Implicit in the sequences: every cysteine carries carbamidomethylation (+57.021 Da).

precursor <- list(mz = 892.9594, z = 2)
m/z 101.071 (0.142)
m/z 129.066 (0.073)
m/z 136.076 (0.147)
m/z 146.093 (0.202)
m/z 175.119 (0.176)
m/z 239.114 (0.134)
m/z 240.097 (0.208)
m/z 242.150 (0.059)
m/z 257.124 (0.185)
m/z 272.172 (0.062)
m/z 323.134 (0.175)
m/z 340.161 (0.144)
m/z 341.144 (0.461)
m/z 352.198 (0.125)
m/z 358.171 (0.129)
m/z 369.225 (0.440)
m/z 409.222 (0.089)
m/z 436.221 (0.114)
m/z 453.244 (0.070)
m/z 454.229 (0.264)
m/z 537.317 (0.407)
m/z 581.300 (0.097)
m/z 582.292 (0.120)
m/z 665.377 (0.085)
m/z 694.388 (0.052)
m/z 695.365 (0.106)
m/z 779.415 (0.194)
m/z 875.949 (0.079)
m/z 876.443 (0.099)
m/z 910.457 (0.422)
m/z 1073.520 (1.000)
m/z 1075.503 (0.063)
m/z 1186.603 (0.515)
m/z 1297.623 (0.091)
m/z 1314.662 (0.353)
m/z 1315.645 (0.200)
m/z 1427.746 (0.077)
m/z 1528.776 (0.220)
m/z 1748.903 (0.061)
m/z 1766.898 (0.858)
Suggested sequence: QQTLQLYMNQPAPPR
Est. probability: 99%
Chemical formula: C78H125N23O23S; Monoisotopic mass: 1783.9039 Da; Error: +0.2 ppm; Explained intensity: 71%; Bonds covered: 12 of 14; Observed mass: 1783.904 Da; Order not shown by the fragments: P11-A12
Annotated peaks:
m/z 101.071 (0.142) "a1"
m/z 129.066 (0.073) "?"
m/z 136.076 (0.147) "immonium Y"
m/z 146.093 (0.202) "?"
m/z 175.119 (0.176) "y1"
m/z 239.114 (0.134) "b2-H2O"
m/z 240.097 (0.208) "b2-NH3"
m/z 242.150 (0.059) "LQ internal"
m/z 257.124 (0.185) "b2"
m/z 272.172 (0.062) "y2"
m/z 323.134 (0.175) "?"
m/z 340.161 (0.144) "b3-H2O"
m/z 341.144 (0.461) "b3-NH3"
m/z 352.198 (0.125) "y3-NH3"
m/z 358.171 (0.129) "b3"
m/z 369.225 (0.440) "y3"
m/z 409.222 (0.089) "?"
m/z 436.221 (0.114) "?"
m/z 453.244 (0.070) "b4-H2O"
m/z 454.229 (0.264) "b4-NH3"
m/z 537.317 (0.407) "y5"
m/z 581.300 (0.097) "b5-H2O"
m/z 582.292 (0.120) "b5-NH3"
m/z 665.377 (0.085) "y6"
m/z 694.388 (0.052) "b6-H2O"
m/z 695.365 (0.106) "?"
m/z 779.415 (0.194) "y7"
m/z 875.949 (0.079) "?"
m/z 876.443 (0.099) "?"
m/z 910.457 (0.422) "y8"
m/z 1073.520 (1.000) "y9"
m/z 1075.503 (0.063) "?"
m/z 1186.603 (0.515) "y10"
m/z 1297.623 (0.091) "?"
m/z 1314.662 (0.353) "y11"
m/z 1315.645 (0.200) "?"
m/z 1427.746 (0.077) "y12"
m/z 1528.776 (0.220) "?"
m/z 1748.903 (0.061) "?"
m/z 1766.898 (0.858) "?"

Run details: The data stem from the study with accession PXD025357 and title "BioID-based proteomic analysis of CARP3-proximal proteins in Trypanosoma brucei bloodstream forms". The material is from Trypanosoma brucei. The study asks which proteins lie close to the flagellar tip protein CARP3, which is needed for social motility and tsetse fly salivary gland colonization in Trypanosoma brucei. Digestion of the proteins employed trypsin. The measurements were made on Q Exactive. The software merged each recognised isotope cluster into one peak at charge 1.